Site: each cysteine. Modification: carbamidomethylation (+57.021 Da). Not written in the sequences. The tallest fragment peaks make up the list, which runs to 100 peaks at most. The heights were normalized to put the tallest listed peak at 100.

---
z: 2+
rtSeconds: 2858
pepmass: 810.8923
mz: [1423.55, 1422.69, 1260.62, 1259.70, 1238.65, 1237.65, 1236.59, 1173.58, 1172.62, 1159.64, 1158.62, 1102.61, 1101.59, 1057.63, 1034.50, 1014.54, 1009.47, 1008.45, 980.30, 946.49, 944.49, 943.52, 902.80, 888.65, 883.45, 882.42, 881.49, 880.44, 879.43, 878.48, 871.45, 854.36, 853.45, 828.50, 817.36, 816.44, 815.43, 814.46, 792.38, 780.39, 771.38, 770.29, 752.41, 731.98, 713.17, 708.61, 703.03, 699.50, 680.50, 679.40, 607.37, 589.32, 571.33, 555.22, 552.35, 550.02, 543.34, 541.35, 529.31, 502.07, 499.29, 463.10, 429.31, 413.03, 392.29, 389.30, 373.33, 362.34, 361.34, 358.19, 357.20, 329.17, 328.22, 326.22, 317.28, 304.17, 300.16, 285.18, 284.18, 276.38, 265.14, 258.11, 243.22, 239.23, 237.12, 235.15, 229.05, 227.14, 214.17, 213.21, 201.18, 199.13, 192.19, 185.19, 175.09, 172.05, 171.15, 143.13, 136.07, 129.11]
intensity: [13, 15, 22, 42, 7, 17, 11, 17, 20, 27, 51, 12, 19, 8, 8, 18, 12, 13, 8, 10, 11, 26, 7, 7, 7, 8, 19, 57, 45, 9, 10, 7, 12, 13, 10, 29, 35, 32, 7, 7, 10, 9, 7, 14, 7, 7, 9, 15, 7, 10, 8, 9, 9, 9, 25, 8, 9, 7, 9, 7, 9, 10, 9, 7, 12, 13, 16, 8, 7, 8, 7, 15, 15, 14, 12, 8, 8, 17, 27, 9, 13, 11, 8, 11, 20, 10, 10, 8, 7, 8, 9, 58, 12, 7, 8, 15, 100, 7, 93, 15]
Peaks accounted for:
* 389.30 = y3 +IEK
* 552.35 = y4 +Y
* 699.50 = y5 +F
* 828.50 = y6 +E
* 943.52 = y7 +D
* 1014.54 = y8 +A
* 1101.59 = y9 +S
* 1158.62 = y10 +G
* 1259.70 = y11 +T
* 1422.69 = y12 +Y
* 199.13 = b2 +VV
* 362.34 = b3 +Y
* 607.37 = b6 +TGS
* 129.11 = y1-H2O
* 752.41 = y13-H2O++
* 589.32 = b6-H2O
* 171.15 = a2
* 136.07 = imm. Y
* 944.49 = y7 iso1
* 1102.61 = y9 iso1
* 1159.64 = y10 iso1
* 1260.62 = y11 iso1
* 1423.55 = y12 iso1
Call: VVYTGSADEFYIEK
Confidence: firm, 99%
PTMs: none
Molecular formula: C75H109N15O25
Monoisotopic mass: 1619.7719 Da
Share of listed intensity explained: 40%
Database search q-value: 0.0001
Protein match: Protein disulfide-isomerase (A0A913YKW8)
Residues: 1052-1065
Observed mass: 1619.770 Da

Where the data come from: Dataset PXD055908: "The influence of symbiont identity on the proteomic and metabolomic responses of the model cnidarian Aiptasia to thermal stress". Taxonomy: Exaiptasia diaphana. Conditions of this sample: material: host tissue fraction (symbionts removed). Cleaved with trypsin. Instrument: Orbitrap Fusion Lumos; fragmentation: HCD. Low-resolution MS/MS; allow 0.5 m/z on fragment masses.